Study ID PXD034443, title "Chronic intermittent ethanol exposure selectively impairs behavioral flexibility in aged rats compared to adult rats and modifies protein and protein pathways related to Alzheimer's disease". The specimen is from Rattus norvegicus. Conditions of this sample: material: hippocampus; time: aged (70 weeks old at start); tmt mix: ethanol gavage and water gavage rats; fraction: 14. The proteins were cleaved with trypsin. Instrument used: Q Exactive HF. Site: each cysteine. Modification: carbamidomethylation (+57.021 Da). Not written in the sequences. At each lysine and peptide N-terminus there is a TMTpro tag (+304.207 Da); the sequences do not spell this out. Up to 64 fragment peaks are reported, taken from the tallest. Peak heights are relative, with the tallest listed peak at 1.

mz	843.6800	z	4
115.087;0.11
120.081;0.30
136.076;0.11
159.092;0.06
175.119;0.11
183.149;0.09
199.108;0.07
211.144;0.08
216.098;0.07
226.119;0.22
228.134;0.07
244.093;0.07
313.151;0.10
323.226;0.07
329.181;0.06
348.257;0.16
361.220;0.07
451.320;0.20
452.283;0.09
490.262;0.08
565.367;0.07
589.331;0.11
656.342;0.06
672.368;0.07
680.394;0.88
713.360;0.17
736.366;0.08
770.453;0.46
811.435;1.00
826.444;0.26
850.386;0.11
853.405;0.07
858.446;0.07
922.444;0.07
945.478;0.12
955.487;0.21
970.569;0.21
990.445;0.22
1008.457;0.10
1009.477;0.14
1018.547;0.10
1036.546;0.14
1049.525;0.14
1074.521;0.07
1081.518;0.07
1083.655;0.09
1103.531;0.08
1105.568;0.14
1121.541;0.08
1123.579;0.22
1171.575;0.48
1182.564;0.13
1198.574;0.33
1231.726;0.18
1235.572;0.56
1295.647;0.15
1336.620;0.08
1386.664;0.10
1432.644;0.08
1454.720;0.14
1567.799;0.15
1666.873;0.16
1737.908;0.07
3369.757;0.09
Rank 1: FLDMPQSPLFTLNLNTPESWM[+15.9949]VESVR
Assignment confidence: confident, 99%
Chemical formula: C146[13C]7H236N34[15N]2O45S2 | Matched intensity: 57% | Bond coverage: 15 of 25 | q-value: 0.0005
Assigned peaks: 120.081 (imm(F)), 159.092 (imm(W)), 175.119 (y1), 183.149 (internal-PL-28), 199.108 (internal-TP), 211.144 (internal-PL), 216.098 (internal-QS), 226.119 (internal-PQ), 228.134 (internal-LN), 313.151 (internal-PQS), 329.181 (internal-TLN), 361.220 (y3), 452.283 (b1), 490.262 (y4), 565.367 (b2), 589.331 (y5), 672.368 (y6-64), 680.394 (b3), 736.366 (y6), 811.435 (b4), 858.446 (y7-64), 922.444 (y7), 945.478 (y8-64), 1009.477 (y8), 1036.546 (b6), 1074.521 (y9-64), 1105.568 (b7-18), 1123.579 (b7), 1171.575 (y10-64), 1235.572 (y10), 1336.620 (y11), 1386.664 (y12-64), 1432.644 (y12-18)